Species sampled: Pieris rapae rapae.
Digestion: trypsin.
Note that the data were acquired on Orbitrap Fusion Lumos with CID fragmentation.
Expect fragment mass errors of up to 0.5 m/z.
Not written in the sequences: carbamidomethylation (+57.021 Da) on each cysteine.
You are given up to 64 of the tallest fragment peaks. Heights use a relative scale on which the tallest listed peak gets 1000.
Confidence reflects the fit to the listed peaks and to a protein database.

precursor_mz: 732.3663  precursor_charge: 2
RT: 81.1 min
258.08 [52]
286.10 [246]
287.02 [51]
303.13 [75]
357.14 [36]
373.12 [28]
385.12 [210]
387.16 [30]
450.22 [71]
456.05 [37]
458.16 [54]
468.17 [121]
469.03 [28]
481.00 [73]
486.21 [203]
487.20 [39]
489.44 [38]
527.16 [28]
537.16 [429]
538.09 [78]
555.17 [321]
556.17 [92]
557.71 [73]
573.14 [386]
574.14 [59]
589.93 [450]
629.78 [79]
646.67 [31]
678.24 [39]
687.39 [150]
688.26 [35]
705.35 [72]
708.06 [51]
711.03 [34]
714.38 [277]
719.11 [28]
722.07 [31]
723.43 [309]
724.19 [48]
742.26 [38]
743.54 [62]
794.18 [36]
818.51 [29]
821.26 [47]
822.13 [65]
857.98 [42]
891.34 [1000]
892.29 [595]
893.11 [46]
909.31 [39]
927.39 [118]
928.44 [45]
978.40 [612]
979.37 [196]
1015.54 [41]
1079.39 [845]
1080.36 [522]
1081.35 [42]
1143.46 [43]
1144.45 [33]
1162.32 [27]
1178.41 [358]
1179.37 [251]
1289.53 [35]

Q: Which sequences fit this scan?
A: {"DGIVTSPAWSFGAR": "99%"}

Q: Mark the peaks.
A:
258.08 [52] a3
286.10 [246] b3
287.02 [51] ?
303.13 [75] y3
357.14 [36] a4
373.12 [28] ?
385.12 [210] b4
387.16 [30] ?
450.22 [71] y4
456.05 [37] ?
458.16 [54] a5
468.17 [121] b5-H2O
469.03 [28] b5-H2O isotope
481.00 [73] ?
486.21 [203] b5
487.20 [39] b5 isotope
489.44 [38] ?
527.16 [28] ?
537.16 [429] y5
538.09 [78] y5 isotope
555.17 [321] b6-H2O
556.17 [92] b6-H2O isotope
557.71 [73] ?
573.14 [386] b6
574.14 [59] b6 isotope
589.93 [450] y11 2+
629.78 [79] ?
646.67 [31] ?
678.24 [39] ?
687.39 [150] ?
688.26 [35] ?
705.35 [72] y6-H2O
708.06 [51] ?
711.03 [34] ?
714.38 [277] ?
719.11 [28] ?
722.07 [31] ?
723.43 [309] precursor-H2O 2+
724.19 [48] ?
742.26 [38] ?
743.54 [62] ?
794.18 [36] ?
818.51 [29] ?
821.26 [47] ?
822.13 [65] ?
857.98 [42] ?
891.34 [1000] y8
892.29 [595] y8 isotope
893.11 [46] ?
909.31 [39] b9-H2O
927.39 [118] b9
928.44 [45] b9 isotope
978.40 [612] y9
979.37 [196] y9 isotope
1015.54 [41] ?
1079.39 [845] y10
1080.36 [522] y10 isotope
1081.35 [42] ?
1143.46 [43] b11-H2O
1144.45 [33] b11-H2O isotope
1162.32 [27] ?
1178.41 [358] y11
1179.37 [251] y11 isotope
1289.53 [35] b13

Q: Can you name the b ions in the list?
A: b3, b4, b5, b6, b9 and b13.

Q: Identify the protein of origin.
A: Uncharacterized protein (PIBRA_LOCUS8641, A0A9P0TIB5, Pieris brassicae), residues 62 to 75.

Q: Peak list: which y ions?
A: y3, y4, y5, y8, y9, y10 and y11.